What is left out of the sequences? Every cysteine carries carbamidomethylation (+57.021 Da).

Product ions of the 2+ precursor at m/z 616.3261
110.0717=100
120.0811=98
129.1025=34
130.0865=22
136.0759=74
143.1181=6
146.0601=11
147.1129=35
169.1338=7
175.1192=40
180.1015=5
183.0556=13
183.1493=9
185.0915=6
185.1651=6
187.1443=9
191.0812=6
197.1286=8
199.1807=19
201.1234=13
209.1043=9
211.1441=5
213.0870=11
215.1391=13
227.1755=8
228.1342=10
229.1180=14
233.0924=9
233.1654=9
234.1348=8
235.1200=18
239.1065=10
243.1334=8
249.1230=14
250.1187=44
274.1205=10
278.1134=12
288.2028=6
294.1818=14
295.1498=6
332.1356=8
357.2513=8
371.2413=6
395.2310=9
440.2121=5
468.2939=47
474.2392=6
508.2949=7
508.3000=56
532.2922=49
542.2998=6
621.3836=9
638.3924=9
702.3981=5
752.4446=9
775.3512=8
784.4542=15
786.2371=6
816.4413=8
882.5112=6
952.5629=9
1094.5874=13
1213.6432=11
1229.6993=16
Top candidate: HPDVQLFTFK [0.99]
Molecular formula: C59H86N14O15
Calculated monoisotopic mass: 1230.6397 Da
Precursor error: -1.7 ppm
Share of listed intensity explained: 34%
Neutral mass: 1230.638 Da
Assigned peaks: 110.0717 imm(H) | 120.0811 imm(F) | 129.1025 y1-H2O | 130.0865 y1-NH3 | 147.1129 y1 | 235.1200 b2 | 294.1818 y2 | 332.1356 b3-H2O | 395.2310 y3 | 440.2121 internal-PDVQ | 542.2998 y4 | 882.5112 y7 | 1094.5874 y9

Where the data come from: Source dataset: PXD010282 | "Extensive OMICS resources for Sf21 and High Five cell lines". Organisms in this study: Spodoptera frugiperda and Trichoplusia ni. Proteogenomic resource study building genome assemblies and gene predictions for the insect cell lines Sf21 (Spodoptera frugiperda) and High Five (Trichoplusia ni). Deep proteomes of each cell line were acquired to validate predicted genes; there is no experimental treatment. Digestion: trypsin. Fragment peaks have been charge-reduced to 1+ wherever their charge could be determined.